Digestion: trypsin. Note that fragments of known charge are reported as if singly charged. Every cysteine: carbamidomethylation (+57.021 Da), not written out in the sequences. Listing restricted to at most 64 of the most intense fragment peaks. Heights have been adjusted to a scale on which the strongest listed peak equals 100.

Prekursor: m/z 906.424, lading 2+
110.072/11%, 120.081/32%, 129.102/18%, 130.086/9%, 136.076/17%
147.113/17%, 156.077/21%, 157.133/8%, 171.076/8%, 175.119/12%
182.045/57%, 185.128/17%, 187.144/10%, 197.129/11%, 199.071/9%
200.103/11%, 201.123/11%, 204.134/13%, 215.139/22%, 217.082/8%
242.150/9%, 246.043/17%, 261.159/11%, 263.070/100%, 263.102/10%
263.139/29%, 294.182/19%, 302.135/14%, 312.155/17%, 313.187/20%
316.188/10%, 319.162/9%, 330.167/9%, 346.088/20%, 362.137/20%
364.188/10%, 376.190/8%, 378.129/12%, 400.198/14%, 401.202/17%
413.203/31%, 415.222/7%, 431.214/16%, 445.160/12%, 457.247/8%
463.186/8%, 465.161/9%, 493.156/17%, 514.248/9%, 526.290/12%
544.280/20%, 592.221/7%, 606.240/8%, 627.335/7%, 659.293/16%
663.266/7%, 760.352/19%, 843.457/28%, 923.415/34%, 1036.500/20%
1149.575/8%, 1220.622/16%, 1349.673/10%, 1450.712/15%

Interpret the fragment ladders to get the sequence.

Precursor at m/z 906.424 and 2+, hence neutral mass 1810.833 Da.

Series: y; read from: C-terminus; start: water plus a proton (19.018):
y1 147.113: +128.095 = K
y2 294.182: +147.069 = F
y3 457.247: +163.065 = Y
y4 544.280: +87.033 = S
y6 760.352: +216.072 = a gap (could be D + T, or E + S, in either order)
y7 923.415: +163.063 = Y
y8 1036.500: +113.085 = L/I
y9 1149.575: +113.075 = L/I
y10 1220.622: +71.047 = A
y11 1349.673: +129.051 = E
y12 1450.712: +101.039 = T
Subtracting the last y ion from MH+: 361.13 = residues not identified by this step

b series | from N-terminus | start H+ (1.007):
b2 263.070: +262.063 = a gap (could be D + M(+15.99), or M + M, in either order)
b3 362.137: +99.067 = V
b4 463.186: +101.049 = T
b6 663.266: +200.080 = a gap (could be A + E, in either order)

The steps fix <262.063>VTEALLY<216.072>SYFK, where a mass stands for residues that they leave open. L = Leu or Ile.

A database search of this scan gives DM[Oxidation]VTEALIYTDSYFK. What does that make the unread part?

262.063: DM[Oxidation], 262.062 by calculation
216.072: TD, 216.075 by calculation
Calculated mass 1810.834 Da; observed 1810.833 Da.

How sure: 99%
Peak labels:
| m/z | ion |
|---|---|
| 120.08 | F immonium |
| 129.10 | y1-H2O |
| 130.09 | y1-NH3 |
| 136.08 | Y immonium |
| 147.11 | y1 |
| 199.07 | b2-CH4SO |
| 263.07 | b2 |
| 294.18 | y2 |
| 302.14 | int(TEA) |
| 312.16 | int(VTE-H2O) |
| 330.17 | int(VTE) |
| 362.14 | b3 |
| 401.20 | int(VTEA) |
| 415.22 | int(TEAL) |
| 457.25 | y3 |
| 463.19 | b4 |
| 544.28 | y4 |
| 663.27 | b6 |
| 760.35 | y6 |
| 923.42 | y7 |
| 1036.50 | y8 |
| 1149.58 | y9 |
| 1220.62 | y10 |
| 1349.67 | y11 |
| 1450.71 | y12 |